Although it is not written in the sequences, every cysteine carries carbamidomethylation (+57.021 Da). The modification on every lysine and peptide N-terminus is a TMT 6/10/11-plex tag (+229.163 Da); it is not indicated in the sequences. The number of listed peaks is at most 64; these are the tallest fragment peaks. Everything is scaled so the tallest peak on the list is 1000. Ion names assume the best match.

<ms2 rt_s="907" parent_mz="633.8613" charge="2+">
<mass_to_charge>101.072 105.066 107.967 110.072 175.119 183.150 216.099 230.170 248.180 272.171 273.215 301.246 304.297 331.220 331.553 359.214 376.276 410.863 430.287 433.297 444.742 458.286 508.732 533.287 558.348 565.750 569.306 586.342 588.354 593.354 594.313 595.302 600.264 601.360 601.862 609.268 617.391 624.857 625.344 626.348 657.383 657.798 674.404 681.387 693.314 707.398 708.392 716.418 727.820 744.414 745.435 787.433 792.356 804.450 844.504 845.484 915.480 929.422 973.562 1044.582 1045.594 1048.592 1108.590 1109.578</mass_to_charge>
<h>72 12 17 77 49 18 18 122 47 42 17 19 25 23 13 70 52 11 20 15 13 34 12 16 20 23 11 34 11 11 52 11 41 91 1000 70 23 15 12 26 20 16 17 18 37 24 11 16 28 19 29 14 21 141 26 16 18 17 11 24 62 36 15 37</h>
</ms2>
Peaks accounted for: 376.276 = y1, 681.387 = y4, 359.214 = b1, 458.286 = b2, 586.342 = b3, 657.383 = b4, 744.414 = b5, 331.220 = a1, 430.287 = a2, 558.348 = a3, 716.418 = a5, 601.862 = prec-CH4SO++, 624.857 = prec-H2O++, 625.344 = prec-NH3++, 101.072 = immonium Q, 230.170 = tag ion
First choice: EVQASM[Oxidation]K 90%
Modified residues: oxidation on M6 | Molecular formula: C48[13C]8H97N11[15N]2O17S | Calculated monoisotopic mass: 1265.7055 Da | Protein match: Cytoskeleton-associated protein 4 (Ckap4, D3ZH41) | Residues: 275-281

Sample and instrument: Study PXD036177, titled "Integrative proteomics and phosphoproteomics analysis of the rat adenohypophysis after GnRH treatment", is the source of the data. The origin of the sample is Rattus norvegicus. Protease for the digest: trypsin. Fragmentation was carried out by HCD, with Q Exactive HF as the instrument.